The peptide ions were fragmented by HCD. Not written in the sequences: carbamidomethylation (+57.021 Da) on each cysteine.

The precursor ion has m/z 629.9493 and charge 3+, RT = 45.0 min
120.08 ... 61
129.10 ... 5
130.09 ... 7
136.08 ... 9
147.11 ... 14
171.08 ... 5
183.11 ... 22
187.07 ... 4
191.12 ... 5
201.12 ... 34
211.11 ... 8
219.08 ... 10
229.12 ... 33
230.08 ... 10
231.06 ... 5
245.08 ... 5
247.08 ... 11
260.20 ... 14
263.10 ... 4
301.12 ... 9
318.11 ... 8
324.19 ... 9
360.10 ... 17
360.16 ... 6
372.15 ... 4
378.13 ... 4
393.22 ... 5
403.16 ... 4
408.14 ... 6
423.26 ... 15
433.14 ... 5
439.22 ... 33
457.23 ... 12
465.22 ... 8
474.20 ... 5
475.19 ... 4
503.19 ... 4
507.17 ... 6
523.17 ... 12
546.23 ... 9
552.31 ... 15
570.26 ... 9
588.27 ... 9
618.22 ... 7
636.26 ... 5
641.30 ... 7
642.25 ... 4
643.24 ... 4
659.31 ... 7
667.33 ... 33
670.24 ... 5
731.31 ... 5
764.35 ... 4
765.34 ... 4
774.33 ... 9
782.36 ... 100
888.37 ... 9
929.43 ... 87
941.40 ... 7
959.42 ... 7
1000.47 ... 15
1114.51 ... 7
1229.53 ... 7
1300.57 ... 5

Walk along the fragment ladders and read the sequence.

The precursor sits at m/z 629.9493 with charge 3+, so the neutral mass is 1886.826 Da.

Series: y; read from: C-terminus; start: water plus a proton (19.018):
y1 147.11: +128.09 = K
y2 260.20: +113.09 = L/I
y3 423.26: +163.06 = Y
y4 552.31: +129.05 = E
y5 667.33: +115.02 = D
y6 782.36: +115.03 = D
y7 929.43: +147.07 = F
y8 1000.47: +71.04 = A
y9 1114.51: +114.04 = N
y10 1229.53: +115.02 = D
y11 1300.57: +71.04 = A
Delta (MH+ - last y): 587.26 = a gap, left open

Beginning at a proton (1.007), read the b ions from the N-terminus:
b2 229.12: +228.11 = a gap (could be D + L/I, or E + V, or M + P, in either order)
b4 457.23: +228.11 = a gap (could be D + L/I, or E + V, or M + P, in either order)
b5 588.27: +131.04 = M
b6 659.31: +71.04 = A
b7 774.33: +115.02 = D
b8 888.37: +114.04 = N
b9 959.42: +71.05 = A

What the steps support is [gap 228.11][gap 228.11]MADNAFDDEYLK; they leave the rest open. Any L could be I.

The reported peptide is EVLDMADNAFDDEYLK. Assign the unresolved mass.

EV weighs 228.111, for the gap of 228.11.
LD weighs 228.111, for the gap of 228.11.
Total: 1886.824 Da calculated, 1886.826 Da from the precursor.

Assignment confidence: near certain, 99%
Labelled peaks:
ion	m/z
imm. F	120.08
y1-H2O	129.10
y1-NH3	130.09
imm. Y	136.08
y1	147.11
int. AD	187.07
a2	201.12
b2-H2O	211.11
int. DM-CO	219.08
b2	229.12
int. DN	230.08
int. DD	231.06
int. DE	245.08
int. DM	247.08
y2	260.20
int. FD	263.10
int. ADN	301.12
int. DMA	318.11
b3-H2O	324.19
int. DDE	360.10
int. LDM	360.16
int. ADNA	372.15
int. FDD	378.13
int. DEY	408.14
y3	423.26
int. DMAD	433.14
b4-H2O	439.22
b4	457.23
y7 2+	465.22
int. FDDE	507.17
int. DDEY	523.17
y4	552.31
b5-H2O	570.26
b5	588.27
b6-H2O	641.30
b6	659.31
y5	667.33
y6-H2O	764.35
y6-NH3	765.34
b7	774.33
y6	782.36
b8	888.37
y7	929.43
b9-H2O	941.40
b9	959.42
y8	1000.47
y9	1114.51
y10	1229.53
y11	1300.57